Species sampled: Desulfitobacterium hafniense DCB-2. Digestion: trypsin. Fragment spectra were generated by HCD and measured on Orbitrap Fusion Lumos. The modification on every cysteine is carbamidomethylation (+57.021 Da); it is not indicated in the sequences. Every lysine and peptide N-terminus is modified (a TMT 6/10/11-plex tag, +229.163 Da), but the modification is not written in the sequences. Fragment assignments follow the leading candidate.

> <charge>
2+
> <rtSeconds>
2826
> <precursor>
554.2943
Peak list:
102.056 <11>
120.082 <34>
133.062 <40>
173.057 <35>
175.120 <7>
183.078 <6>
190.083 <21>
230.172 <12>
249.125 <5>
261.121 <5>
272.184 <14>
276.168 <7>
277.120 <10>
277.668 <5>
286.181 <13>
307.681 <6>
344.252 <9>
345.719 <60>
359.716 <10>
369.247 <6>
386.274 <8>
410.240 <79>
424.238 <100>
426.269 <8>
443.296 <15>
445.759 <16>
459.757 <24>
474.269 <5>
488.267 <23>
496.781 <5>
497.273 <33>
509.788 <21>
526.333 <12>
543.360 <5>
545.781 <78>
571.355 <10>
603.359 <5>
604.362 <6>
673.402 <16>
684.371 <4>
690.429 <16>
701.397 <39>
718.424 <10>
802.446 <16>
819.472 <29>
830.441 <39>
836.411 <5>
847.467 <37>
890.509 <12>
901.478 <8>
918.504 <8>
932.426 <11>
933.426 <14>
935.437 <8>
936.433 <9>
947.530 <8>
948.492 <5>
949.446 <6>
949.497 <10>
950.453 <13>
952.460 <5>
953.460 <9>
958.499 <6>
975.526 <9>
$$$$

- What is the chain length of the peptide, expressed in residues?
  8 residues long.

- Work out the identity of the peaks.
  133.062 y1 +N
190.083 y2 +G
261.121 y3 +A
386.274 b1 +R
443.296 b2 +G
571.355 b3 +Q
718.424 b4 +F
359.716 b4²⁺
847.467 b5 +E
424.238 b5²⁺
918.504 b6 +A
459.757 b6²⁺
975.526 b7 +G
488.267 b7²⁺
173.057 y2-NH3
426.269 b2-NH3
701.397 b4-NH3
830.441 b5-NH3
901.478 b6-NH3
958.499 b7-NH3
543.360 a3
690.429 a4
819.472 a5
890.509 a6
947.530 a7
545.781 parent-NH3²⁺
249.125 internal FE-CO
277.120 internal FE
102.056 E immonium
120.082 F immonium
230.172 tag ion

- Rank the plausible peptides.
  RGQFEAGN
Match probability: 99%